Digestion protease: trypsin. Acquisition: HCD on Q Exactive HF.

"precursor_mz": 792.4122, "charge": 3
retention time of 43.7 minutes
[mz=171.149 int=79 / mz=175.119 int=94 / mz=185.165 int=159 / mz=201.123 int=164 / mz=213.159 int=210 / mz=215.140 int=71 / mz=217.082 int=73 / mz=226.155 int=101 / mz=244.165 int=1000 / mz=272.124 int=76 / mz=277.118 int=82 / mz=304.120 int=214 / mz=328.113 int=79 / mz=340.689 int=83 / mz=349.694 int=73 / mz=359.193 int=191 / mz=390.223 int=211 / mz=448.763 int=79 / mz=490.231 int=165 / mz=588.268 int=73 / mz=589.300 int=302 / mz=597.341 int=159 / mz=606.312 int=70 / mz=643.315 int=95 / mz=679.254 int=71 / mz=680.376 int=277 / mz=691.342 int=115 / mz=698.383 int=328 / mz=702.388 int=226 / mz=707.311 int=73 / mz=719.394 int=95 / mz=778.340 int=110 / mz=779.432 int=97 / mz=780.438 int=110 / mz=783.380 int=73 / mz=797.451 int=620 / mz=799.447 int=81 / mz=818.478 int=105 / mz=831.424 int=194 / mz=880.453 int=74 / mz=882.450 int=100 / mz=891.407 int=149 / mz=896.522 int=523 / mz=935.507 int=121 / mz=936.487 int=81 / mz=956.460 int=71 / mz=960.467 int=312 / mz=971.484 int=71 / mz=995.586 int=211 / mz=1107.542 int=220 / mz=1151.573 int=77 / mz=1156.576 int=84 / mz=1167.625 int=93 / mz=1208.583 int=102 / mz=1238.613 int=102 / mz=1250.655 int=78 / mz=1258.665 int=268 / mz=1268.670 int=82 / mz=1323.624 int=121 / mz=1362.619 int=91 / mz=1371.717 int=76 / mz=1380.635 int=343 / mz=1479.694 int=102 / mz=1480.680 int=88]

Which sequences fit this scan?
KNTGPVTVVVGDTFEEIVMDPK 99%

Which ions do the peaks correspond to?
244.165 y2 | 359.193 y3 | 490.231 y4 | 589.300 y5 | 702.388 y6 | 831.424 y7 | 960.467 y8 | 1107.542 y9 | 1208.583 y10 | 1323.624 y11 | 1380.635 y12 | 1479.694 y13 | 597.341 b6 | 698.383 b7 | 349.694 b7++ | 797.451 b8 | 896.522 b9 | 448.763 b9++ | 995.586 b10 | 1167.625 b12 | 1268.670 b13 | 226.155 y2-H2O | 1362.619 y12-H2O | 680.376 b7-H2O | 340.689 b7-H2O++ | 779.432 b8-H2O | 390.223 b8-H2O++ | 1250.655 b13-H2O | 185.165 internal IV-CO | 201.123 internal VT | 213.159 internal IV | 217.082 internal DT | 272.124 internal VGD | 277.118 internal FE

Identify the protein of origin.
Protein disulfide-isomerase (pdam_00008148, A0A3M6TC53, Pocillopora damicornis), residues 528 to 549; the same sequence is also encoded elsewhere (other genes: 1).

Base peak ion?
What appears at m/z 244.165 is y2, namely the last 2 residues (PK), charge 1+.

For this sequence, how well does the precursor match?
The m/z calculates to 792.4103, so the error is +2.4 ppm.